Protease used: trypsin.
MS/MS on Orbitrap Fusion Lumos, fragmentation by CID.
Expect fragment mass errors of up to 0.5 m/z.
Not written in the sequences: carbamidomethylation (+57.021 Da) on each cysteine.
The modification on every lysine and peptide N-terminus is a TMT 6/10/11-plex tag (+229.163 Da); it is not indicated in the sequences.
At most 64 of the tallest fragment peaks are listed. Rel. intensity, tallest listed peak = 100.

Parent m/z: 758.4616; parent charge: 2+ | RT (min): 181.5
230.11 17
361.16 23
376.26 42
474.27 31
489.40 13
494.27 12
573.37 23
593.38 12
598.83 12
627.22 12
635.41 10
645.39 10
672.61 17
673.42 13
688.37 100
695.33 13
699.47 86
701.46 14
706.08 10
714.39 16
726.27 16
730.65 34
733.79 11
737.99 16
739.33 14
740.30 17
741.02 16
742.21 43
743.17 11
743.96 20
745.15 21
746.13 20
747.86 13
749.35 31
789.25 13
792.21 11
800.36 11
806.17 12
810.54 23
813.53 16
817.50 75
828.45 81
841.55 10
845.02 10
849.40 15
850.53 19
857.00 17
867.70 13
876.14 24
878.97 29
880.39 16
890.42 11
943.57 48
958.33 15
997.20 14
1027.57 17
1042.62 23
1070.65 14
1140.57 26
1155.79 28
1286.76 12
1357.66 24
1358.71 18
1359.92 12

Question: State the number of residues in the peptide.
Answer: Residue count: 9.

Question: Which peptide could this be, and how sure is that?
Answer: MLVDEPLLK (0.99)

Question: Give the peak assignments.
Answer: 361.16 -> b1, 376.26 -> y1, 474.27 -> b2, 489.40 -> y2, 573.37 -> b3, 688.37 -> b4, 699.47 -> y4, 749.35 -> precursor-H2O(2+), 810.54 -> y5-H2O, 817.50 -> b5, 828.45 -> y5, 943.57 -> y6, 1027.57 -> b7, 1042.62 -> y7, 1140.57 -> b8, 1155.79 -> y8